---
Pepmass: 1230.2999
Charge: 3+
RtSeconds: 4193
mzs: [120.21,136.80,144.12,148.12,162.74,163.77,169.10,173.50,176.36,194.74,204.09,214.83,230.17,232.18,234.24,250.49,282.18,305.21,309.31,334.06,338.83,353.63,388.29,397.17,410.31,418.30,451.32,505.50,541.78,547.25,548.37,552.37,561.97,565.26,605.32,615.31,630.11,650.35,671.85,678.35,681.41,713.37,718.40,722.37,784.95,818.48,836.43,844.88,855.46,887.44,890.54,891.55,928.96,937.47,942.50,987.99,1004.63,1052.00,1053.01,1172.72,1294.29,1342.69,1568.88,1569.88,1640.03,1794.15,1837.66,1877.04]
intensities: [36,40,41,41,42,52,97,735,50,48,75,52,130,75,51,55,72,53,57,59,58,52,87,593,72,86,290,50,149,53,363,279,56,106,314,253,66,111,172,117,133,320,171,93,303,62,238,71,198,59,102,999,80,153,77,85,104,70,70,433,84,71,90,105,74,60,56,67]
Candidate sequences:
* [TMTpro]-NADLHSGTELTLDNSM[Oxidation]TPPSDPALPLETK[TMTpro]: very strong
Precursor mass error: -0.5 ppm
Intensity explained: 60%
Bond coverage: 15 of 28
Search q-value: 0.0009
Species: Rattus norvegicus
Observed mass: 3687.878 Da
Stretches of unproven order: N1-D3, G7-E9, L12-D13, N14-T17, P18-D21, P22-A23, P25-L26
Fragment assignments:
169.10,int PA
282.18,int PAL
305.21,cleaved tag
397.17,int PPSD
451.32,y1
541.78,b8-18^2
552.37,y2
565.26,int PPSDPA
605.32,b3
615.31,b9^2
671.85,b10^2
681.41,y3
713.37,b11-18^2
718.40,b4
722.37,b11^2
784.95,y12^2
836.43,b13^2
855.46,b5
891.55,y5
942.50,b6
1004.63,y6
1052.00,b17-18^2
1172.72,y8
1342.69,b10
1568.88,y12
1569.88,y12+i

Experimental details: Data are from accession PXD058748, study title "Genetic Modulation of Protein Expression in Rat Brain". The sample was taken from Rattus norvegicus. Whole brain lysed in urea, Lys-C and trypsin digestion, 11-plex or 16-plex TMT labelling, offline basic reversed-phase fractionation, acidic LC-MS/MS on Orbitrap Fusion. Conditions of this sample: material: whole brain. Proteins were subjected to digestion with trypsin. These are HCD spectra acquired on Orbitrap Fusion.